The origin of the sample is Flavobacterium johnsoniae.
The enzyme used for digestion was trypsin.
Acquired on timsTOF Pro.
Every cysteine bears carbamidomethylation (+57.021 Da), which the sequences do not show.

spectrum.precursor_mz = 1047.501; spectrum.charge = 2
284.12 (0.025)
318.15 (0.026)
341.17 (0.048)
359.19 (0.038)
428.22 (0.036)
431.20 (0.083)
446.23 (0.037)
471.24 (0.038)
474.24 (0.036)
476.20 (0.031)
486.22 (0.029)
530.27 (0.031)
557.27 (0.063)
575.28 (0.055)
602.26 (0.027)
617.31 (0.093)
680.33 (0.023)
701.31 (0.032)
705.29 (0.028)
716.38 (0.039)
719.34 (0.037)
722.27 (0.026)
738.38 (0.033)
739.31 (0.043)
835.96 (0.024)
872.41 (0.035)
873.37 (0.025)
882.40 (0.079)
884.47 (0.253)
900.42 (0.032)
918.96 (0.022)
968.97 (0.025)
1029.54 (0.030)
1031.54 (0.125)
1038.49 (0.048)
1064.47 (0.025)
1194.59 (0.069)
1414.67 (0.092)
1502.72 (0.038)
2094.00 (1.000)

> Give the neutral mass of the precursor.
A neutral mass of 2092.987 Da follows from (m/z − 1.00728) × 2.

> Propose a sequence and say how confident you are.
TGTVSFSGYYFPAVSVFHQ
Confidence in the match: 99%
Other possibilities: none close

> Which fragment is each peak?
y3 at 431.20 | y4 at 530.27 | y5 at 617.31 | y6 at 716.38 | y8 at 884.47 | y9 at 1031.54 | y10 at 1194.59 | y12 at 1414.67 | b4 at 359.19 | b5 at 446.23 | b7 at 680.33 | b9 at 900.42 | b5-H2O at 428.22 | b6-H2O at 575.28 | b8-H2O at 719.34 | b9-H2O at 882.40 | a9 at 872.41 | p-H2O 2+ at 1038.49 | p at 2094.00 | SVFH internal at 471.24

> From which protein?
PKD-like domain-containing protein (SAMN05444388_101533, A0A1M5GRZ9), residues 421 to 439.

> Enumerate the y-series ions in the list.
y3, y4, y5, y6, y8, y9, y10 and y12.

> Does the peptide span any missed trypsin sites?
None were missed.

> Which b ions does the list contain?
b4, b5, b7 and b9.